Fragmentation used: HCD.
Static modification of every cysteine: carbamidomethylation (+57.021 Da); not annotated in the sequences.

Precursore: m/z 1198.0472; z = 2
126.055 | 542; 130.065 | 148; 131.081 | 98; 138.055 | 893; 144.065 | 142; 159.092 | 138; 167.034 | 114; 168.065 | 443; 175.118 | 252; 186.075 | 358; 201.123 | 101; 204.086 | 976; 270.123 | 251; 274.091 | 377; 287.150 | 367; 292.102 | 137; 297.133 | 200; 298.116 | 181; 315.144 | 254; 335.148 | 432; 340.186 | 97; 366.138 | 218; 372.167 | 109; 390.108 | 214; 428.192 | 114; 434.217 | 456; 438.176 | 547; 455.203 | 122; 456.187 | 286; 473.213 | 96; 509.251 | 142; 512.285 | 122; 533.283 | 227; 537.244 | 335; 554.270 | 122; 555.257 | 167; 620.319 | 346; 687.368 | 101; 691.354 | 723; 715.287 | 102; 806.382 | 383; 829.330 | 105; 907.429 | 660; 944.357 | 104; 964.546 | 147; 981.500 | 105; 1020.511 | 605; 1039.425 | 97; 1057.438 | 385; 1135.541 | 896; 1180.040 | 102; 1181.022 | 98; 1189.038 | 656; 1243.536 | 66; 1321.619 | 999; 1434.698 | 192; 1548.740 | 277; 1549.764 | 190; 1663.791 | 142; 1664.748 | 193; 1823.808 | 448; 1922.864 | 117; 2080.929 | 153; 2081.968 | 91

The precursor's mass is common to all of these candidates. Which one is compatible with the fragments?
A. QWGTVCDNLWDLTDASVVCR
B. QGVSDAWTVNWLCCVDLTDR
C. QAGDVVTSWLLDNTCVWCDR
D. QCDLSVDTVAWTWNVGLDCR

Option: A; peptide: QWGTVCDNLWDLTDASVVCR. A count of matched b and y ions gives 20 for A, 1 for B, 1 for C and 2 for D.

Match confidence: firm
Ion assignments: 175.12 = y1, 335.15 = y2, 434.22 = y3, 533.28 = y4, 620.32 = y5, 691.35 = y6, 806.38 = y7, 907.43 = y8, 1020.51 = y9, 1135.54 = y10, 1321.62 = y11, 1434.70 = y12, 1548.74 = y13, 1663.79 = y14, 1823.81 = y15, 1922.86 = y16, 2080.93 = y18, 315.14 = b2, 372.17 = b3, 473.21 = b4, 297.13 = b2-H2O, 298.12 = b2-NH3, 455.20 = b4-H2O, 456.19 = b4-NH3, 554.27 = b5-H2O, 555.26 = b5-NH3, 715.29 = b6-NH3, 829.33 = b7-H2O, 944.36 = b8-NH3, 1057.44 = b9-NH3, 287.15 = a2, 1189.04 = parent-H2O++, 201.12 = internal TV, 390.11 = internal CDN, 159.09 = imm. W